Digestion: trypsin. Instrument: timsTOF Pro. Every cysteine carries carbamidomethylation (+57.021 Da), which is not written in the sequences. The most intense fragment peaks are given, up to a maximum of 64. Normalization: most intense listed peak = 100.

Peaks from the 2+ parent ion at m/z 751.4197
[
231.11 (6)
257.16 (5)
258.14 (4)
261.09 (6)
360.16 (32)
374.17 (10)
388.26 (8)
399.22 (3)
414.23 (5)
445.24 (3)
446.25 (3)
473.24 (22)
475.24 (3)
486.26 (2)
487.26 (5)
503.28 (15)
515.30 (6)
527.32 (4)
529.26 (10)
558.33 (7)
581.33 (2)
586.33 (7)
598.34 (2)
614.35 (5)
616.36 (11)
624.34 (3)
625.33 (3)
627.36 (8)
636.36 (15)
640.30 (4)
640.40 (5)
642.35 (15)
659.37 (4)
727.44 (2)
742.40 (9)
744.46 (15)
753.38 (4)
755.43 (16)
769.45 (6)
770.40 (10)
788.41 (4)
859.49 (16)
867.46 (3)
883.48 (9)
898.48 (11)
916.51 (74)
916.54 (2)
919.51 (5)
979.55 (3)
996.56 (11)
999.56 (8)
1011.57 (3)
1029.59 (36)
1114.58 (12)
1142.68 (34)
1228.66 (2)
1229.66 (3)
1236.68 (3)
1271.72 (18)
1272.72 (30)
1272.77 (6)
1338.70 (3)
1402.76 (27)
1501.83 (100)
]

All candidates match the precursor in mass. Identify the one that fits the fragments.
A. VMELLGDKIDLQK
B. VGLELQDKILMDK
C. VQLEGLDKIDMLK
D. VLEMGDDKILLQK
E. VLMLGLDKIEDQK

Option A.

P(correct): 99%
What each peak is: 1501.83 (precursor) | 916.51 (y8) | 1029.59 (y9) | 1142.68 (y10) | 360.16 (b3) | 1402.76 (y12) | 473.24 (b4) | 1271.72 (y11) | 859.49 (y7) | 636.36 (y11++) | 503.28 (y4) | 744.46 (y6) | 1114.58 (b10) | 616.36 (y5) | 374.17 (int MEL) | 742.40 (precursor-H2O++) | 627.36 (y11-H2O++) | 999.56 (b9) | 388.26 (y3) | 558.33 (a5) | 586.33 (b5) | 231.11 (b2) | 515.30 (y9++) | 261.09 (int ME) | 487.26 (int MELL) | 414.23 (int LGDK) | 258.14 (y2-NH3) | 1338.70 (b12-NH3) | 1011.57 (y9-H2O) | 399.22 (int LLGD) | 625.33 (b6-H2O) | 486.26 (y4-NH3) | 727.44 (y6-NH3)